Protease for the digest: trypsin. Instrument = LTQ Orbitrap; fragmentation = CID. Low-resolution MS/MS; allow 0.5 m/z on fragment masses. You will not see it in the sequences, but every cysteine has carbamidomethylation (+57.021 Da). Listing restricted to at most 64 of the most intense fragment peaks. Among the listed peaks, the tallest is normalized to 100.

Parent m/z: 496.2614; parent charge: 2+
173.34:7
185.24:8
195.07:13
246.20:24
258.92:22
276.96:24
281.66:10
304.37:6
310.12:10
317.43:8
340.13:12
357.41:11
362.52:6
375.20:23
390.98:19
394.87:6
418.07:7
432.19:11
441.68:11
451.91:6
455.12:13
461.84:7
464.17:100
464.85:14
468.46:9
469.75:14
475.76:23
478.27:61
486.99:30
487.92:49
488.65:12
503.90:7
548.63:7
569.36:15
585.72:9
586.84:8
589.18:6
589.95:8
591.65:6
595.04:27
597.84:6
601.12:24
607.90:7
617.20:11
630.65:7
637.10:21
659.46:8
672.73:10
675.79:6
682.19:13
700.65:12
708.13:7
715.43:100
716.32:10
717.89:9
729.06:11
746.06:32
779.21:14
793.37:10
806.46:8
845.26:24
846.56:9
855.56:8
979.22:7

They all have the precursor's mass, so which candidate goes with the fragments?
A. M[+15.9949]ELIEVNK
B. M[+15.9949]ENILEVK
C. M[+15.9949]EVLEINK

Choice B, M[+15.9949]ENILEVK.

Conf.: almost certain
Ions assigned:
y2: 246.20
b2-H2O: 258.92
b2: 276.96
y3: 375.20
b3: 390.98
b4: 503.90
a5: 589.18
y5: 601.12
b5: 617.20
y6: 715.43
y6 isotope: 716.32
b6: 746.06
b7: 845.26